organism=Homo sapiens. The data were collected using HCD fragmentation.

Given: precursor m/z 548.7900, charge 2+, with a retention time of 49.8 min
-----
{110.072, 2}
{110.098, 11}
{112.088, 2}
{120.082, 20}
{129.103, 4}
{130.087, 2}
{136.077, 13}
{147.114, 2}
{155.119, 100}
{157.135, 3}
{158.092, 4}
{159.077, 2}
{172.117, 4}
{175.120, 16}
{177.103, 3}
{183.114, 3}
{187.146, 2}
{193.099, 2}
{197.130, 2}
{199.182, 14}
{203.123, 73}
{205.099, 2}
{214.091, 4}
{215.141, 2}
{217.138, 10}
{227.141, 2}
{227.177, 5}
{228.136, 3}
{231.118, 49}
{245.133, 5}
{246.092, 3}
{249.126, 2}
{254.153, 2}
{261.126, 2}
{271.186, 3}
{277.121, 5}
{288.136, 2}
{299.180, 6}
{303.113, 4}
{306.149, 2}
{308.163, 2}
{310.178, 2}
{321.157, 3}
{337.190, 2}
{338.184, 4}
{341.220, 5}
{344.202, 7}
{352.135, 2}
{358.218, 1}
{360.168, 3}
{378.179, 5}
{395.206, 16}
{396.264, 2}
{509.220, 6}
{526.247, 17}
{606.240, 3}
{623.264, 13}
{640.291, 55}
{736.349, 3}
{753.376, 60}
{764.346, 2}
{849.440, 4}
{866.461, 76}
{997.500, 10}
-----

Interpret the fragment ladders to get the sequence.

Precursor: m/z 548.7900; charge: 2+; neutral mass: 1095.565 Da.

Take water plus a proton (19.018) as the start and read the y series from the C-terminus:
y1 175.120: +156.102 = R
y2 338.184: +163.064 = Y
y3 395.206: +57.022 = G
y4 526.247: +131.041 = M
y5 640.291: +114.044 = N
y6 753.376: +113.085 = L/I
y7 866.461: +113.085 = L/I
y8 997.500: +131.039 = M
Beyond the last y ion, up to the whole peptide (MH+): 99.07 = V

Take a proton (1.007) as the start and read the b series from the N-terminus:
b2 231.118: +230.111 = a gap consistent with M + V
b3 344.202: +113.084 = L/I

For the matched peptide, VMLLNMGYR, the calculated mass is 1095.557 Da. The mass differences alone cannot distinguish L from I.

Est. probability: 0.99
Ions assigned: y(7)+ at 866.461, a(2)+ at 203.123, y(6)+ at 753.376, y(5)+ at 640.291, b(2)+ at 231.118, y(4)+ at 526.247, y(3)+ at 395.206, y(1)+ at 175.120, LL-CO internal at 199.182, Imm-Y at 136.077, y(5)-NH3+ at 623.264, ML-CO internal at 217.138, y(8)+ at 997.500, b(3)+ at 344.202, y(4)-NH3+ at 509.220, LLN internal at 341.220, y(3)-NH3+ at 378.179, ML internal at 245.133, LL internal at 227.177, NMG internal at 303.113, y(7)-NH3+ at 849.440, y(1)-NH3+ at 158.092, y(2)+ at 338.184, y(6)-NH3+ at 736.349, LN internal at 228.136, NM internal at 246.092, y(2)-NH3+ at 321.157, Imm-R-NH3 at 112.088, MGY internal at 352.135, MLL internal at 358.218